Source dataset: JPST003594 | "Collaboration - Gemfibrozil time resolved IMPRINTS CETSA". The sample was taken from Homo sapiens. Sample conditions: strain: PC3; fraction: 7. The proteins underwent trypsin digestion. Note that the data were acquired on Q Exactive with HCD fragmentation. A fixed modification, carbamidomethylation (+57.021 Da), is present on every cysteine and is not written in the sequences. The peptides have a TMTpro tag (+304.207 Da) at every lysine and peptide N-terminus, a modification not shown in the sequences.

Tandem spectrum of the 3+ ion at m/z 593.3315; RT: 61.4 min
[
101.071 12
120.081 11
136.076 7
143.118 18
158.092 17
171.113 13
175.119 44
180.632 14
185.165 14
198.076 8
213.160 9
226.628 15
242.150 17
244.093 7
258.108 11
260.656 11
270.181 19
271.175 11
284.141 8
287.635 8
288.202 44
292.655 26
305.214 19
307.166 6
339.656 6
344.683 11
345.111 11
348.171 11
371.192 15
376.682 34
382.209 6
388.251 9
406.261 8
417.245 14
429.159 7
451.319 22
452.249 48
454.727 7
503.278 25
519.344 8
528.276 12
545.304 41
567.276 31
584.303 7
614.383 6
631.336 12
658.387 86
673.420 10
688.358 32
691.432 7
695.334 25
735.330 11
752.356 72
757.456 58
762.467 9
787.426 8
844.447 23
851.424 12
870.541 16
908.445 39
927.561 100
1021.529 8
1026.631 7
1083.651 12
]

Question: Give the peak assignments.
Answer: 175.12 = y1, 288.20 = y2, 417.25 = y3, 545.30 = y4, 658.39 = y5, 757.46 = y6, 870.54 = y7, 927.56 = y8, 1026.63 = y9, 1083.65 = y10, 452.25 = b1, 567.28 = b2, 695.33 = b3, 752.36 = b4, 851.42 = b5, 908.45 = b6, 1021.53 = b7, 158.09 = y1-17, 271.18 = y2-17, 528.28 = y4-17, 503.28 = b2-64, 631.34 = b3-64, 688.36 = b4-64, 735.33 = b4-17, 787.43 = b5-64, 844.45 = b6-64, 143.12 = internal GL-28, 171.11 = internal GL, 185.17 = internal LV-28, 213.16 = internal LV, 242.15 = internal LQ, 244.09 = internal DQ, 258.11 = internal QE, 270.18 = internal VGL, 371.19 = internal LQE, 101.07 = Imm-Q, 305.21 = intact tag

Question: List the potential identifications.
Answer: {"M[Oxidation]DQGVGLVLQELR": "99%"}

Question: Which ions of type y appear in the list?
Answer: y1, y2, y3, y4, y5, y6, y7, y8, y9 and y10.

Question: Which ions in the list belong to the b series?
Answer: b1, b2, b3, b4, b5, b6 and b7.

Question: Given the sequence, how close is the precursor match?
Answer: m/z (calc) = 593.3316; error = -0.1 ppm.